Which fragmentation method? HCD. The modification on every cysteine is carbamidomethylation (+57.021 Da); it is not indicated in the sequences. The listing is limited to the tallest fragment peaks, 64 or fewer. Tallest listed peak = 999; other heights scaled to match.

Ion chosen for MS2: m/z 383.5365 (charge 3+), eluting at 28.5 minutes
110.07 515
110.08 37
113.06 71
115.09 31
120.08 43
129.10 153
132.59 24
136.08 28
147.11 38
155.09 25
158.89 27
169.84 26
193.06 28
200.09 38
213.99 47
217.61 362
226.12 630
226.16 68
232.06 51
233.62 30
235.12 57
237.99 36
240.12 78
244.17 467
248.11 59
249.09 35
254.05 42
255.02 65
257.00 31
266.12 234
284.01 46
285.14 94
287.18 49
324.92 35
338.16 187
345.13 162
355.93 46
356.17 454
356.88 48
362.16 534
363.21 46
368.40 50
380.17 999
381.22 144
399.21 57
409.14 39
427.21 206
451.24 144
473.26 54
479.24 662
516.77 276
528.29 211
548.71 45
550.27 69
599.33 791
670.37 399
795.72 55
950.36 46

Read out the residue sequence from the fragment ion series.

A neutral mass of 1147.588 Da follows from the precursor at m/z 383.5365 with charge 3+.

The y-ion series, read from the C-terminus, with a start of 19.018 (water plus a proton):
y1 147.11: +128.09 = K
y2 244.17: +97.06 = P
y3 381.22: +137.05 = H
y4 528.29: +147.07 = F
y5 599.33: +71.04 = A
y6 670.37: +71.04 = A
MH+ exceeds the last y ion by 478.22, corresponding to a gap, left open

b ladder, read from the N-terminal end, beginning with a proton (1.007):
b2 266.12: +265.11 = a gap, perhaps H + Q
b3 380.17: +114.05 = N
b4 479.24: +99.07 = V
b5 550.27: +71.03 = A

Sequence with mass gaps: [gap 265.11]NVAAFHPK.

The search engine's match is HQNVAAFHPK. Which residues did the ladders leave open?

- HQ: calculated 265.117, observed 265.11
Its calculated mass is 1147.589 Da, and the precursor gives 1147.588.

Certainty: 0.99
Ions assigned: 380.17 (b3); 599.33 (y5); 479.24 (b4); 362.16 (b3-H2O); 110.07 (imm(H)); 244.17 (y2); 356.17 (int(AFH)); 670.37 (y6); 266.12 (b2); 528.29 (y4); 427.21 (int(AAFH)); 129.10 (y1-H2O); 381.22 (y3); 451.24 (a4); 285.14 (int(FH)); 240.12 (b4(2+)); 550.27 (b5); 226.16 (y2-H2O); 248.11 (b2-H2O); 235.12 (int(HP)); 363.21 (y3-H2O); 120.08 (imm(F)); 147.11 (y1)